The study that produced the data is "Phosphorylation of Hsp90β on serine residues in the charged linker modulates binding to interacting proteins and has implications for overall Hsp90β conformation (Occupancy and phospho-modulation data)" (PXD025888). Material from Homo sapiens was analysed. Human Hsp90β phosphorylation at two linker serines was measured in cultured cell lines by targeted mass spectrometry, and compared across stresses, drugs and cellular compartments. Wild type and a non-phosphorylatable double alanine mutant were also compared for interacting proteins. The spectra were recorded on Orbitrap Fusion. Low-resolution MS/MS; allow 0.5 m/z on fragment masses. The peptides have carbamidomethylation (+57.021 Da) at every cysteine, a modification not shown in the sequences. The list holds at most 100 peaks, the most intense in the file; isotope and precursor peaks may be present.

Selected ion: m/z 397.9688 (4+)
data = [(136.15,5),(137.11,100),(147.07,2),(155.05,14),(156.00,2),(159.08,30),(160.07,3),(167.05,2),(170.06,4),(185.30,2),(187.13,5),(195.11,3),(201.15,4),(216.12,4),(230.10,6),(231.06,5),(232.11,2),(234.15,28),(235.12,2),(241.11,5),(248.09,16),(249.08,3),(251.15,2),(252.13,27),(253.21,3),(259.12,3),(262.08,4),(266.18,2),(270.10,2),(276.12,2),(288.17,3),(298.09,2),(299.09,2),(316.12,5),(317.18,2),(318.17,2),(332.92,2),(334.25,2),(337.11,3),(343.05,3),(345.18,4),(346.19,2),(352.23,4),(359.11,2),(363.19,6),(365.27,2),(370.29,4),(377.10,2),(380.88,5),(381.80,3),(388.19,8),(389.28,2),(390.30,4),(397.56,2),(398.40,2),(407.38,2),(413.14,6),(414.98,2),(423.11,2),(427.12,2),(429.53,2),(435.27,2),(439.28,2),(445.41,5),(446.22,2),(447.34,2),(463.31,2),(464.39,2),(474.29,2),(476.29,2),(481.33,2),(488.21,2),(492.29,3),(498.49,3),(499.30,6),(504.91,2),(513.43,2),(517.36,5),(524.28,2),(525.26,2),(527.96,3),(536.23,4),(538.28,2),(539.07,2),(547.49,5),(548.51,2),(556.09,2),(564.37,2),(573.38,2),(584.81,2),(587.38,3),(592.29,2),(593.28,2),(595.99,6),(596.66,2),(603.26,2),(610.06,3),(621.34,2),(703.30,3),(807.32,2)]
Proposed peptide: EK[Label:13C(6)15N(2)]PK[Label:13C(6)15N(2)]EEEWEK[Label:13C(6)15N(2)]PK[Label:13C(6)15N(2)] (very strong)
Molecular formula: C46[13C]24H109N9[15N]8O23 | Calculated monoisotopic mass: 1587.8450 Da | Error: +0.7 ppm | Matched intensity: 51% | From protein: Serrate RNA effector molecule homolog (SRRT, Q9BXP5) | Protein's organism: Homo sapiens
Identified fragments:
- y(1)-H2O, 137.11
- y(1), 155.05
- imm. W, 159.08
- y(2)-H2O, 234.15
- b(2)-H2O, 248.09
- y(2), 252.13
- b(2), 266.18
- b(3)-H2O, 345.18
- b(3), 363.19
- y(3), 388.19
- y(3) M+1, 389.28
- y(4), 517.36
- y(5), 703.30